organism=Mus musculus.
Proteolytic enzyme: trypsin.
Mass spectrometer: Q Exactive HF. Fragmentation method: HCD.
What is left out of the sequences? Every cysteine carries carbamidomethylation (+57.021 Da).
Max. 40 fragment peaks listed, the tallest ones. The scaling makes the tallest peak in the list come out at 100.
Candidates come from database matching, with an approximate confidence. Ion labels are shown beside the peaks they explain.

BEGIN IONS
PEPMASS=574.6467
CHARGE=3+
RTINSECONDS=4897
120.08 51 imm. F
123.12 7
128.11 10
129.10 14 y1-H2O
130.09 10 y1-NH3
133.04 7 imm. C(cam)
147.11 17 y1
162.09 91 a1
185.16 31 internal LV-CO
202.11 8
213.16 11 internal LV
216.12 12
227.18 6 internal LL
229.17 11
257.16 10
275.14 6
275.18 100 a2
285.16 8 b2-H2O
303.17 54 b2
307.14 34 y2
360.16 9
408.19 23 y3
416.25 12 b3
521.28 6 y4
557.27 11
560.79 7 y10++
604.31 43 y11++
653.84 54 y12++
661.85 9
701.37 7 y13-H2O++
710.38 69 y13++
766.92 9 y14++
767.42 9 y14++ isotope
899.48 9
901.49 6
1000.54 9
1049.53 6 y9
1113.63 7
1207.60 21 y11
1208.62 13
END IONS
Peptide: (ac)-FLLVSAGDRVTITCK, 80%
Precursor neutral mass: 1720.918 Da